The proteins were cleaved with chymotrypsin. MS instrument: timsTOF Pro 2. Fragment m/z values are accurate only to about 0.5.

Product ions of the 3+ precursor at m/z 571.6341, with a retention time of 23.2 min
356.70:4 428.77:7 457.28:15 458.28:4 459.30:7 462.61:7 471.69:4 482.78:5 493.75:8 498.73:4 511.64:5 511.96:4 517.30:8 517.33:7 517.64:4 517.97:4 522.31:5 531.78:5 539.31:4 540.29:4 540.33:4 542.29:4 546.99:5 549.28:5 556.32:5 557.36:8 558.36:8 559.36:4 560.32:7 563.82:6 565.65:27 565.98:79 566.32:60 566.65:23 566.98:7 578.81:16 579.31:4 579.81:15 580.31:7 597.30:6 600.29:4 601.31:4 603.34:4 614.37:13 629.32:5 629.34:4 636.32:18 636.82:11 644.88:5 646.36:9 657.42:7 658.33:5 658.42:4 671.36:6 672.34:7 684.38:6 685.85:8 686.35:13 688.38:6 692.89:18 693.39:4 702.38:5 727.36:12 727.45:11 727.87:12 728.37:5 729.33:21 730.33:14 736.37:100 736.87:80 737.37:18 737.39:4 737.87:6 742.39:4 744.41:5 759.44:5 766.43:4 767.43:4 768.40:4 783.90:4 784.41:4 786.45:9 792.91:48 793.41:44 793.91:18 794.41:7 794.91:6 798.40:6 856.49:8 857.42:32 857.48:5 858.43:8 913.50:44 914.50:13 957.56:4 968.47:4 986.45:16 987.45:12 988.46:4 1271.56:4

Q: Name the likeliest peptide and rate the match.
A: KLTVDGLEKERDFY
ID confidence: secure

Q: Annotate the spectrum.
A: 428.77 is b_8^2; 493.75 is y_7^2; 539.31 is b_5-H2O; 540.33 is b_5-NH3; 557.36 is b_5 or b_10^2; 565.98 is precursor-H2O^3; 578.81 is y_9^2; 597.30 is b_6-NH3; 600.29 is y_4; 614.37 is b_6; 636.32 is y_10^2; 685.85 is y_11^2; 692.89 is b_12^2; 727.45 is b_7; 729.33 is y_5; 736.37 is y_12^2; 766.43 is b_13^2; 792.91 is y_13^2; 856.49 is b_8; 857.42 is y_6; 986.45 is y_7; 987.45 is y_7 13C; 1271.56 is y_10

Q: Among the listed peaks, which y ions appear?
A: y4, y5, y6, y7, y9, y10, y11, y12 and y13.